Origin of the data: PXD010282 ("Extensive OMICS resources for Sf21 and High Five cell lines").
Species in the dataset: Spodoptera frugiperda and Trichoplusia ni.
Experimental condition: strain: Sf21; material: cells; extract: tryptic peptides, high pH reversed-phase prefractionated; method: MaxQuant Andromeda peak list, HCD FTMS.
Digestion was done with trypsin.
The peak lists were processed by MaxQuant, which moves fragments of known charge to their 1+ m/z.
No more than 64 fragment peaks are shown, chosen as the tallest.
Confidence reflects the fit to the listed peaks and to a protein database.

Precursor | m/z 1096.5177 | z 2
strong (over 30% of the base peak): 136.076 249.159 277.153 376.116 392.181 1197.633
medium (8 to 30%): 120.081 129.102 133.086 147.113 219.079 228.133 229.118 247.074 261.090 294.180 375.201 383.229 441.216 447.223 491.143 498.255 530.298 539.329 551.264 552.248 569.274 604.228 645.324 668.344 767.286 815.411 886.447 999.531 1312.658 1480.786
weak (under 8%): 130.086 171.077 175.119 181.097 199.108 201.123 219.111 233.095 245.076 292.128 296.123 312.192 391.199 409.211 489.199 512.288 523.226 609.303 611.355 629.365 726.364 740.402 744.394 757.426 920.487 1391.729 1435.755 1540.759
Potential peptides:
- YLDMEDIDPTLAFVQYMK | 0.99
Molecular formula: C100H150N20O31S2
Precursor mass error: -0.4 ppm
Bond coverage: 14 of 17
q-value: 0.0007
Observed mass: 2191.021 Da
Stretches of unproven order: Y1-L2, P9-T10, Y16-M17
Ions assigned: 120.081 imm(F) | 129.102 y1-H2O | 130.086 y1-NH3 | 136.076 imm(Y) | 147.113 y1 | 181.097 int(PT-H2O) | 199.108 int(PT) | 201.123 int(LD-CO) | 219.079 int(DM-CO) | 219.111 int(AF) | 228.133 int(VQ) | 229.118 int(LD) | 233.095 int(ME-CO) | 245.076 int(ED) | 247.074 int(DM) | 249.159 a2 | 261.090 int(ME) | 277.153 b2 | 292.128 int(QY) | 294.180 int(PTL-H2O) | 312.192 int(PTL) | 375.201 int(FVQ) | 376.116 int(DME) | 383.229 int(PTLA) | 391.199 int(VQY) | 392.181 b3 | 441.216 y3 | 489.199 int(LDME) | 491.143 int(DMED) | 523.226 b4 | 530.298 int(PTLAF) | 551.264 y4-H2O | 552.248 y4-NH3 | 569.274 y4 | 629.365 int(PTLAFV) | 668.344 y5 | 767.286 b6 | 815.411 y6 | 886.447 y7 | 999.531 y8 | 1197.633 y10 | 1312.658 y11 | 1540.759 y13